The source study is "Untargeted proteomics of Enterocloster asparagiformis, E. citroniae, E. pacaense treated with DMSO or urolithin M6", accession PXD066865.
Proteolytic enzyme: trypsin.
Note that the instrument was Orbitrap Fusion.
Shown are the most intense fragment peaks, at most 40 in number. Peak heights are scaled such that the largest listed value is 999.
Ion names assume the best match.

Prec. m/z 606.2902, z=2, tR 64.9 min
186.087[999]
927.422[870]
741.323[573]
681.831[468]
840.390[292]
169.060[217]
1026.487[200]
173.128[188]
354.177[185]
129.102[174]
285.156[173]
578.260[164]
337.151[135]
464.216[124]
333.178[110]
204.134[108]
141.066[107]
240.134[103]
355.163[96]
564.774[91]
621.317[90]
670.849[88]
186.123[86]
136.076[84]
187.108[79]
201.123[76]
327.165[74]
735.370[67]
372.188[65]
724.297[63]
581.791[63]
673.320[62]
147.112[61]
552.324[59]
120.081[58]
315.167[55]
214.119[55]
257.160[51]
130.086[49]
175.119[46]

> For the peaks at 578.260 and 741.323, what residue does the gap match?
The two peaks differ by 163.063; this matches tyrosine (Y), residue mass 163.063.

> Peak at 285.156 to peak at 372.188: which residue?
Difference 87.032, in line with serine (S) (residue mass 87.032).

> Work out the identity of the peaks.
* 186.09 = b2
* 927.42 = y8
* 741.32 = y6
* 840.39 = y7
* 169.06 = b2-17
* 1026.49 = y9
* 354.18 = b4-18
* 129.10 = y1-18
* 285.16 = b3
* 578.26 = y5
* 464.22 = y4
* 333.18 = y3
* 204.13 = y2
* 355.16 = b4-17
* 186.12 = y2-18
* 136.08 = Y immonium
* 187.11 = y2-17
* 372.19 = b4
* 724.30 = y6-17
* 147.11 = y1
* 315.17 = y3-18
* 214.12 = int. NV
* 257.16 = a3
* 130.09 = y1-17

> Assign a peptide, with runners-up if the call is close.
ANVSVYNMEGK (almost certain)

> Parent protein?
Large ribosomal subunit protein uL4 (rplD, A0A3E2V9L1, Enterocloster citroniae), residues 2 to 12; number of other genes with the same peptide: 2.

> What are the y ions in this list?
y1, y2, y3, y4, y5, y6, y7, y8 and y9.

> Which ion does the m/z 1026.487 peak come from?
Ion y9 is the peak at m/z 1026.487: the last 9 residues (VSVYNMEGK), charge 1+.